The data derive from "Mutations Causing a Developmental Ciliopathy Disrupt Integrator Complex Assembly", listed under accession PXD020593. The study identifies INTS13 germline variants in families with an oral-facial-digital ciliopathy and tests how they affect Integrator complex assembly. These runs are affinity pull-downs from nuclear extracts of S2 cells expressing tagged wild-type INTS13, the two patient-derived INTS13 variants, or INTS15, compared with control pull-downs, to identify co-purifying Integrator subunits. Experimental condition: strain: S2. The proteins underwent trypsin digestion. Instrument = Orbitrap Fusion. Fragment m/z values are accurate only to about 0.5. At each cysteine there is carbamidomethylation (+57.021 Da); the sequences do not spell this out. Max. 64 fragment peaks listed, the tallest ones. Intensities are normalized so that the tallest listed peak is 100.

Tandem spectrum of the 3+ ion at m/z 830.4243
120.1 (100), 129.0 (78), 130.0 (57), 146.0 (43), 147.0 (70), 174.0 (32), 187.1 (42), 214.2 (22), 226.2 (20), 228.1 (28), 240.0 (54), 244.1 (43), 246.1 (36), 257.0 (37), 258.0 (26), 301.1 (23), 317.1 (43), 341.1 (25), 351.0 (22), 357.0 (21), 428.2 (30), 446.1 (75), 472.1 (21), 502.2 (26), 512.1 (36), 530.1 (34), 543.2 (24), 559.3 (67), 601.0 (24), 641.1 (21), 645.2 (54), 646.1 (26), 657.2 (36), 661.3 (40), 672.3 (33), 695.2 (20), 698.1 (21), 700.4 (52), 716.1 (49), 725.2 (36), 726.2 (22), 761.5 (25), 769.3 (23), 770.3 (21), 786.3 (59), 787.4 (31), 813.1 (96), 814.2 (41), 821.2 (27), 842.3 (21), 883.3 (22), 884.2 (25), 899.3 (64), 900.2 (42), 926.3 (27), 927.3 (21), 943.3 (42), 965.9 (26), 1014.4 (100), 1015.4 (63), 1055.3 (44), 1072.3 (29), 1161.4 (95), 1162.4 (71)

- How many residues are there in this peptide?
  The peptide has 21 residues.

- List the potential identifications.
  #1 [Acetyl]-MDKLDANLEQQFDLNLIEAVK: 99%

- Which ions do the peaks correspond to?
  147.0: y1 +K
246.1: y2 +V
317.1: y3 +A
446.1: y4 +E
559.3: y5 +I
672.3: y6 +L
786.3: y7 +N
899.3: y8 +L
1014.4: y9 +D
1161.4: y10 +F
174.0: b1 +[Acetyl]-M
530.1: b4 +DKL
716.1: b6 +DA
943.3: b8 +NL
472.1: b8(2+)
1072.3: b9 +E
601.0: b10(2+) +Q
965.9: b16(2+)
228.1: y2-H2O
428.2: y4-H2O
769.3: y7-NH3
512.1: b4-H2O
926.3: b8-NH3
146.0: a1
502.2: a4
645.2: b5 or y11(2+)
120.1: imm. F
787.4: y7 iso1
900.2: y8 iso1
1015.4: y9 iso1
1162.4: y10 iso1